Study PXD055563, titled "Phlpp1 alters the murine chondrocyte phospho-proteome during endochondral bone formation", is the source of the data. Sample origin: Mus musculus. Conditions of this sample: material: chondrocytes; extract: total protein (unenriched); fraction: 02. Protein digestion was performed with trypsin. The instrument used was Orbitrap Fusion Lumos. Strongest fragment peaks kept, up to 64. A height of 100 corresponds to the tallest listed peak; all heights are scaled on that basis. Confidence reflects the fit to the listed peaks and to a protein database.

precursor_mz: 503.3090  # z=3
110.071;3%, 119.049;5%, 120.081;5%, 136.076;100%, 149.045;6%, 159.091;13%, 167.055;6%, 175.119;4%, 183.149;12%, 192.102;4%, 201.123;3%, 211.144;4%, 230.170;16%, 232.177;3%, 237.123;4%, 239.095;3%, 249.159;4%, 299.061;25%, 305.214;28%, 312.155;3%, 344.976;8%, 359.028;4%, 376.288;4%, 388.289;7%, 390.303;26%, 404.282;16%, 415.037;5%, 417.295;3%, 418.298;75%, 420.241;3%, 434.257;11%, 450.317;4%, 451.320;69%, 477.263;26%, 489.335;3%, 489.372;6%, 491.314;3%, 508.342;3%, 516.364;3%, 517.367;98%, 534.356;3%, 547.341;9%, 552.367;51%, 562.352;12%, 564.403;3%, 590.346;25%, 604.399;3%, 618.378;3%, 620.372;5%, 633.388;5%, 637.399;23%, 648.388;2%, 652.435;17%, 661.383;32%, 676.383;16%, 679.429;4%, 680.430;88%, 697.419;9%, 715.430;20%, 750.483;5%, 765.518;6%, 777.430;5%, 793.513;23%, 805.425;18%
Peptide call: (tmtpro)-GDLAPLWK(tmtpro) [99%]
Chemical formula: C59[13C]14H116N12[15N]4O17
Cleavages seen: 6 of 7
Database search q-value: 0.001
From protein: Regulator of nonsense transcripts 1 (Upf1, Q9EPU0)
Taxon: Mus musculus
Observed mass: 1506.905 Da
Residues the ladder does not order: G1-D2
Fragment ions:
ion	m/z
y1	451.32
b4	661.38
tag ion	305.21
b2	477.26
b3	590.35
y2	637.40
imm(W)	159.09
a3	562.35
y3	750.48
y2-NH3	620.37
a4	633.39